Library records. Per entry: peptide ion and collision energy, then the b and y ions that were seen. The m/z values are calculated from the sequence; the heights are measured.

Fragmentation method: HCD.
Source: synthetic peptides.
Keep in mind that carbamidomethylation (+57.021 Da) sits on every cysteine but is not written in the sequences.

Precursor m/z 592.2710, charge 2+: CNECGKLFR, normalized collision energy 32
175.1190/100 "y1"
275.0808/33 "b2"
322.1874/27 "y2"
390.7129/14 "y6(2+)"
404.1234/16 "b3"
435.2714/46 "y3"
512.2557/23 "y8(2+)"
620.3879/39 "y5"
780.4185/64 "y6"
909.4611/71 "y7"
1023.5040/18 "y8"

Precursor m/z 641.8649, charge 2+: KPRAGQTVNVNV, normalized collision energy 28
118.0863/2 "y1"
226.1550/3 "b2"
232.1292/36 "y2"
331.1976/7 "y3"
370.2141/2 "b7(2+)"
382.2561/2 "b3"
419.7483/10 "b8(2+)"
445.2405/5 "y4"
453.2932/1 "b4"
476.7698/75 "b9(2+)"
526.3040/100 "b10(2+)"
544.3090/1 "y5"
577.8174/2 "y11(2+)"
583.3254/79 "b11(2+)"
638.3733/5 "b6"
739.4210/5 "b7"
838.4894/34 "b8"
952.5323/31 "b9"
1051.6007/36 "b10"
1057.5748/2 "y10"
1154.6277/6 "y11"
1165.6437/2 "b11"

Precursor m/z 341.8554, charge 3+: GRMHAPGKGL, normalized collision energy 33
132.1019/12 "y1"
189.1234/5 "y2"
214.1299/41 "b2"
236.1499/31 "y5(2+)"
241.6183/51 "b4(2+)"
277.1368/8 "b5(2+)"
317.2183/24 "y3"
325.6632/1 "b6(2+)"
340.1979/20 "y7(2+)"
345.1703/25 "b3"
354.1739/3 "b7(2+)"
374.2398/31 "y4"
418.2214/2 "b8(2+)"
446.7321/3 "b9(2+)"
471.2926/38 "y5"
482.2292/100 "b4"
542.3297/3 "y6"
553.2664/24 "b5"
707.3406/4 "b7"

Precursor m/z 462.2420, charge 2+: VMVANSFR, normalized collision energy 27
175.1190/6 "y1"
231.1162/38 "b2"
322.1874/1 "y2"
330.1846/5 "b3"
347.1876/3 "y6(2+)"
409.2194/3 "y3"
412.7078/3 "y7(2+)"
523.2623/14 "y4"
594.2994/49 "y5"
693.3679/100 "y6"
824.4083/20 "y7"

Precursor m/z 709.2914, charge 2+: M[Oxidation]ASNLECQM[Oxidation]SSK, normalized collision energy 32
147.1128/7 "y1"
219.0798/100 "b2"
234.1448/11 "y2"
306.1118/16 "b3"
321.1768/23 "y3"
378.6544/1 "y6(2+)"
420.1548/13 "b4"
468.2122/22 "y4"
499.7177/3 "y8(2+)"
533.2388/19 "b5"
556.7392/1 "y9(2+)"
596.2708/15 "y5"
600.2552/3 "y10(2+)"
635.7737/1 "y11(2+)"
662.2814/4 "b6"
756.3015/58 "y6"
885.3441/72 "y7"
950.3706/1 "b8"
998.4282/33 "y8"
1112.4711/32 "y9"
1184.4381/1 "b10"
1199.5031/45 "y10"
1270.5402/10 "y11"

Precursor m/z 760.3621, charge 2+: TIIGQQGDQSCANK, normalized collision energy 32
147.1128/7 "y1"
215.1390/100 "b2"
261.1557/14 "y2"
328.2231/9 "b3"
332.1928/15 "y3"
385.2445/4 "b4"
492.2235/15 "y4"
504.2142/6 "y9(2+)"
513.3031/3 "b5"
568.2435/3 "y10(2+)"
579.2555/25 "y5"
596.7542/6 "y11(2+)"
641.3617/2 "b6"
653.2962/19 "y12(2+)"
707.3141/18 "y6"
822.3411/12 "y7"
879.3625/64 "y8"
1007.4211/31 "y9"
1135.4796/9 "y10"
1192.5011/80 "y11"
1305.5852/32 "y12"